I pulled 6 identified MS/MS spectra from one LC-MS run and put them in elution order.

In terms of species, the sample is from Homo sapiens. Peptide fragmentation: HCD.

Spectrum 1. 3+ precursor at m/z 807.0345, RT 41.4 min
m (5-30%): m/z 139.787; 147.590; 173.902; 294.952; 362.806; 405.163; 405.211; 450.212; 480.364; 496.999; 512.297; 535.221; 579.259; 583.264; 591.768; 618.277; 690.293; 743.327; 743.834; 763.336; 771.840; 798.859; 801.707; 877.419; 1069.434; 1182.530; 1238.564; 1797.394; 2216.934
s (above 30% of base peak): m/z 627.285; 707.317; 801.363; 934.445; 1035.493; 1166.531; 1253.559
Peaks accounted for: 450.212 (y3), 579.259 (y4), 707.317 (y5), 877.419 (y7), 934.445 (y8), 1035.493 (y9), 1166.531 (y10), 1069.434 (b12), 535.221 (b12++), 1182.530 (b13), 591.768 (b13++), 1253.559 (b14), 627.285 (b14++), 743.327 (b16++), 771.840 (b17++), 690.293 (y5-NH3), 618.277 (b14-H2O++), 801.363 (prec-NH3+++), 743.834 (b16++ 13C)
ID: HIGSGEMGAGDGLAMTGAVQEQM[Oxidation]R - 0.90
Explained intensity: 75%

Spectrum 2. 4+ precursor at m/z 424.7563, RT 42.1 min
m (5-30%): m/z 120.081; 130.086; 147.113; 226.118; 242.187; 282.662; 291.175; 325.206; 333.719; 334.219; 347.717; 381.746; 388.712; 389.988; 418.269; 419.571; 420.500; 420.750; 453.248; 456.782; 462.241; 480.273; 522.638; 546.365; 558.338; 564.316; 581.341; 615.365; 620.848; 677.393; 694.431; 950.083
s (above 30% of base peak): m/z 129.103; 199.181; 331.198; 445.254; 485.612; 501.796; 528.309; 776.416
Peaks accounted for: 147.113 (y1), 418.269 (y4), 546.365 (y5), 331.198 (y6++), 776.416 (y7), 388.712 (y7++), 445.254 (y8++), 501.796 (y9++), 558.338 (y10++), 615.365 (y11++), 485.612 (y13+++), 528.309 (y14+++), 242.187 (b2), 581.341 (b5), 291.175 (b5++), 694.431 (b6), 347.717 (b6++), 129.103 (y1-H2O), 130.086 (y1-NH3), 564.316 (b5-NH3), 282.662 (b5-NH3++), 677.393 (b6-NH3), 420.500 (prec-NH3++++), 226.118 (PQ internal), 453.248 (PQNL internal), 420.750 (prec-NH3++++ 13C)
ID: LKPQNLLIDDKGTIK - 0.99
Explained intensity: 82%

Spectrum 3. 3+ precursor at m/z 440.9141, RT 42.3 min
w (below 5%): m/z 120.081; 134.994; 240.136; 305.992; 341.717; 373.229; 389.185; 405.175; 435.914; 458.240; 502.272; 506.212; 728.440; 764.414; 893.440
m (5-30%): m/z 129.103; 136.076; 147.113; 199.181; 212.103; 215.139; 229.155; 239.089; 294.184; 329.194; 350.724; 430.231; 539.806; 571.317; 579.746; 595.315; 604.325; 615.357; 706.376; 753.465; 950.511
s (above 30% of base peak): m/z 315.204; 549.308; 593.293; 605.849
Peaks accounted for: 147.113 (y1), 315.204 (y3), 430.231 (y4), 593.293 (y5), 706.376 (y6), 950.511 (y8), 539.806 (y9++), 502.272 (b4), 615.357 (b5), 728.440 (b6), 129.103 (y1-H2O), 215.139 (a2), 373.229 (KML internal), 136.076 (immonium Y)
ID: [Acetyl]-LSKMLIYDPAK - 0.99
Explained intensity: 43%

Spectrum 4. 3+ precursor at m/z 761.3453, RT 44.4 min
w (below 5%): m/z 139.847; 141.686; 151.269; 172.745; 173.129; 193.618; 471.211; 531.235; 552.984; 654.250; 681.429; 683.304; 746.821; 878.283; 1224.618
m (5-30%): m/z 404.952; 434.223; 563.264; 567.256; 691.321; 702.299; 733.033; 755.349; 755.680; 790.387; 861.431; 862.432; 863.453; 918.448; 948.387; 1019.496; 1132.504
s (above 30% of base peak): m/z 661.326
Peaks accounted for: 434.223 (y3), 563.264 (y4), 691.321 (y5), 790.387 (y6), 861.431 (y7), 918.448 (y8), 1019.496 (y9), 948.387 (b11), 1132.504 (b13), 567.256 (y10-NH3++), 755.349 (prec-H2O+++), 755.680 (prec-NH3+++)
ID: IGSGEM[Oxidation]GAGDGLAMTGAVQEQMR - 0.85 or something unlisted - 0.15
Explained intensity: 46%

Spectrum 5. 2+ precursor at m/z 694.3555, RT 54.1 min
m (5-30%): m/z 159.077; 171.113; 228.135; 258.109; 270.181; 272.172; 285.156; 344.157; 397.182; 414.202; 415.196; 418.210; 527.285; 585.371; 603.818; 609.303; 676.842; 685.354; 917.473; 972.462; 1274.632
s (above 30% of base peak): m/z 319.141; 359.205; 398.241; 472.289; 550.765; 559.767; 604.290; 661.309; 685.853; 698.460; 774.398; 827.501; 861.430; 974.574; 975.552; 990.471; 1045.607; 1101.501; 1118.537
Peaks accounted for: 319.141 (y2), 418.210 (y3), 604.290 (y4), 661.309 (y5), 774.398 (y6), 861.430 (y7), 990.471 (y8), 1118.537 (y9), 559.767 (y9++), 609.303 (y10++), 1274.632 (y11), 171.113 (b2), 270.181 (b3), 398.241 (b4), 527.285 (b5), 603.818 (b11++), 972.462 (y8-H2O), 1101.501 (y9-NH3), 550.765 (y9-H2O++), 685.354 (prec-H2O++), 685.853 (prec-NH3++), 228.135 (VQ internal), 258.109 (QQ[Deamidated] internal), 285.156 (GVQ internal), 414.202 (GVQQ[Deamidated] internal)
ID: LGVQQ[Deamidated]SLGWVHY - 0.99
Explained intensity: 64%

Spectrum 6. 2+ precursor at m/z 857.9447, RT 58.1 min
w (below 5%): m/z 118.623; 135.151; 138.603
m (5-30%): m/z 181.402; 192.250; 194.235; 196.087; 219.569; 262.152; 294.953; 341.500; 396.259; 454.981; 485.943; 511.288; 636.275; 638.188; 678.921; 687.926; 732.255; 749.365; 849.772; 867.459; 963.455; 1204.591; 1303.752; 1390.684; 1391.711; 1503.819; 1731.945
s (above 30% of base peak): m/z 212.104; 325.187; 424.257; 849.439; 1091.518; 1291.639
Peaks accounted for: 262.152 (y2), 636.275 (y5), 749.365 (y6), 963.455 (y8), 1091.518 (y9), 1204.591 (y10), 1291.639 (y11), 212.104 (b2), 325.187 (b3), 424.257 (b4), 511.288 (b5), 867.459 (b8), 396.259 (a4), 849.439 (prec-NH3++)
ID: PNIVSLQDVLMQDSR - 0.99
Explained intensity: 69%